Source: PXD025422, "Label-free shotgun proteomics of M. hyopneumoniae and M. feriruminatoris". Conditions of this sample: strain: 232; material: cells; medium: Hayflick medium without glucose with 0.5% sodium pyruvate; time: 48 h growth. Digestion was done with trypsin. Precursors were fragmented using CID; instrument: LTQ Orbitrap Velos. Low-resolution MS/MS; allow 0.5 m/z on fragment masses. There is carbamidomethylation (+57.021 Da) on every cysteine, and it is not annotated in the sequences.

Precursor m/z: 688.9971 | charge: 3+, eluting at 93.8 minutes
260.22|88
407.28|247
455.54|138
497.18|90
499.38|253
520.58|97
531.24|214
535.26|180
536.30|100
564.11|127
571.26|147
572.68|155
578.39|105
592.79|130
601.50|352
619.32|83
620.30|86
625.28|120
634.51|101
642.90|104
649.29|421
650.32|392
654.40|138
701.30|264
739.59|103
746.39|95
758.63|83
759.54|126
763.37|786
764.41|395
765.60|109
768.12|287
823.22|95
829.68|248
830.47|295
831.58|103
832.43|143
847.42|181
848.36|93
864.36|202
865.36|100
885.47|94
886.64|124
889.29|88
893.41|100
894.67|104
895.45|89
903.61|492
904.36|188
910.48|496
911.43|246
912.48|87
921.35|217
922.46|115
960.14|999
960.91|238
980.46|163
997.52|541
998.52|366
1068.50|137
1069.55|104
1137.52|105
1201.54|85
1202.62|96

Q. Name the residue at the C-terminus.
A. K = lysine.

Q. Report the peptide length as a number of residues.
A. Peptide length = 18 residues.

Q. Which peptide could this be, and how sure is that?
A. SSNNQGIYGFSFNNQFLK - 99%

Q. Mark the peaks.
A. y2 260.22; y3 407.28; y4 535.26; y5 649.29; y6 763.37; y7 910.48; y8 997.52; y8++ 499.38; y9++ 572.68; y10 1201.54; y10++ 601.50; y12++ 739.59; y13++ 768.12; b5 531.24; b7 701.30; b8 864.36; b9 921.35; b10 1068.50; b11++ 578.39; b16++ 903.61; b17++ 960.14; y6-NH3 746.39; b11-H2O 1137.52; b12-H2O++ 642.90; y8-NH3 or y17-H2O++ 980.46; y6 iso1 764.41; b8 iso1 865.36; y7 iso1 911.43; b9 iso1 922.46; y8 iso1 998.52; b10 iso1 1069.55

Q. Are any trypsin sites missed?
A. No missed cleavages.

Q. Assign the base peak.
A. m/z 960.14 represents b17++, namely the first 17 residues (SSNNQGIYGFSFNNQFL), charge 2+.